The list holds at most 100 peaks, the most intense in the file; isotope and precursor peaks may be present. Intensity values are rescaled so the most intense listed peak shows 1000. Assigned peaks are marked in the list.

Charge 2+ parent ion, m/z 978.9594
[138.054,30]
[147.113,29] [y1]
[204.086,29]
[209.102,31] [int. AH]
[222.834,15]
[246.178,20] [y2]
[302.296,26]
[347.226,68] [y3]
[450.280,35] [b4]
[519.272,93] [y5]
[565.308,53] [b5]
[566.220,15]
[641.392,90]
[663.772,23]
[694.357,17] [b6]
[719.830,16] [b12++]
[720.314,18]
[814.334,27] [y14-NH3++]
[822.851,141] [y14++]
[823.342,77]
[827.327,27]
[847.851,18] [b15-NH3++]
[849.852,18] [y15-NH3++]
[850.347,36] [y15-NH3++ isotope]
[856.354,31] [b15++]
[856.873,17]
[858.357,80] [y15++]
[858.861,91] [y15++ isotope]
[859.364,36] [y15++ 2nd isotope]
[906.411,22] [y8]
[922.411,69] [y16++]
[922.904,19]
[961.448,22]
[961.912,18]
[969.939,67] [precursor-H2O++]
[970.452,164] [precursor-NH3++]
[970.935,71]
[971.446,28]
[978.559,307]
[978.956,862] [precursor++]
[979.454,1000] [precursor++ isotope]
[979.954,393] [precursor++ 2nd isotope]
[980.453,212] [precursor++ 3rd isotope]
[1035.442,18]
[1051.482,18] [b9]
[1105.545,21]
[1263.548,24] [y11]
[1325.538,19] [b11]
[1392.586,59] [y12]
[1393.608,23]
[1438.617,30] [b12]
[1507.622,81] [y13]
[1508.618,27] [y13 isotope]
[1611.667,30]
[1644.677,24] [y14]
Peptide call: LKAHDENNEC(+57.02)NIGDTVK
Confidence: very high
Formula: C79H129N25O31S
Calculated mass: 1955.9007 Da
Precursor error: +1.8 ppm
Order taken from the database: N7-E9, C10-N11, G13-D14

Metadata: Digestion enzyme: trypsin.